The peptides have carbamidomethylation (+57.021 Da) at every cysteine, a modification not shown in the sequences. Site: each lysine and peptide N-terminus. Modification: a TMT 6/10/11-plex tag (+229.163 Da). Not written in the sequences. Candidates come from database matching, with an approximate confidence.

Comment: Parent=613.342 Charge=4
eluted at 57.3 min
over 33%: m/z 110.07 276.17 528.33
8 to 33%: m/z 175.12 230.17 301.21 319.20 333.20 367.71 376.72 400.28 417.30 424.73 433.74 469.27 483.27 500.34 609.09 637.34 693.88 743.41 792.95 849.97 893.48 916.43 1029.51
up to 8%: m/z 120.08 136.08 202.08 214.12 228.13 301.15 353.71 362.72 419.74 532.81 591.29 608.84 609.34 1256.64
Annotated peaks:
y1	175.12
y2	276.17
y4	591.29
y10^2	637.34
y11^2	693.88
y12^2	743.41
y13^2	792.95
y14^2	849.97
y15^2	893.48
b1	301.21
b2	400.28
b3	528.33
b4^2	333.20
b5^2	376.72
b6^2	433.74
b7^2	483.27
b8^2	532.81
y7-NH3	916.43
y8-NH3	1029.51
y10-NH3	1256.64
b5-H2O^2	367.71
b6-H2O^2	424.73
a3	500.34
precursor-H2O^4	608.84
precursor-NH3^4	609.09
int(SN)	202.08
int(NV)	214.12
int(VQ)	228.13
int(SNV)	301.15
imm. H	110.07
tag ion	230.17
precursor-NH3^4+i	609.34
Possible peptides: {"AVQHSNVVINLIGREWETR": 0.99}
Molecular formula: C105[13C]4H177N32[15N]O31 | Monoisotopic mass: 2449.3393 Da | Intensity explained: 91% | Bonds covered: 12 of 18 | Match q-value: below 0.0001 | Protein: NADH dehydrogenase [ubiquinone] 1 alpha subcomplex subunit 9, mitochondrial (Ndufa9, Q9DC69) | Location: 119-137 | Species: Mus musculus | Measured neutral mass: 2449.339 Da

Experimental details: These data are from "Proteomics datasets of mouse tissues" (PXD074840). Sample source (organism): Mus musculus. The proteins had been digested by trypsin. The mass spectrometer used was Orbitrap Exploris 240, with HCD as the fragmentation method.